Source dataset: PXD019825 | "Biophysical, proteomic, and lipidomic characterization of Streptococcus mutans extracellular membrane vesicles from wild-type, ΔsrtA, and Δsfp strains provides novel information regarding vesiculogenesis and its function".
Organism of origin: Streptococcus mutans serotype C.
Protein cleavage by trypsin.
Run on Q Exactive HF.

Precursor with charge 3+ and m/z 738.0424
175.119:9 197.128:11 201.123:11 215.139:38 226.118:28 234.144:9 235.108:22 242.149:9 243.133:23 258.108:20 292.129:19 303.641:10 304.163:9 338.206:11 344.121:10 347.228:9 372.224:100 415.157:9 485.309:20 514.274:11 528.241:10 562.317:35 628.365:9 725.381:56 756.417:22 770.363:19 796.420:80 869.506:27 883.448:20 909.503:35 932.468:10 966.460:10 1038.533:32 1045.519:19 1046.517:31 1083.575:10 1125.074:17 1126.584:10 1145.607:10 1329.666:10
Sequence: ELLANNDIYQEIAYSQLSK
Probability: 0.99
Close rivals: n/a
PTMs: none; Bonds covered: 11 of 18; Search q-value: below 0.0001; Source protein: ABC transporter ATP-binding protein (IGS65_003585, A0AAX1K4C0); Position in protein: 575-593; Organism: Streptococcus mutans; Residues the ladder does not order: E1-L2, L3-D7, S15-Q16, S18-K19
Fragment assignments: 201.12: internal LS, 215.14: a2, 234.14: y2, 235.11: internal AY, 242.15: internal QL, 243.13: b2, 258.11: internal QE, 292.13: internal YQ, 338.21: b3-H2O, 344.12: internal NND, 347.23: y3, 415.16: internal ANND, 562.32: y5, 725.38: y6, 770.36: b7, 796.42: y7, 883.45: b8, 909.50: y8, 1038.53: y9, 1046.52: b9, 1329.67: y11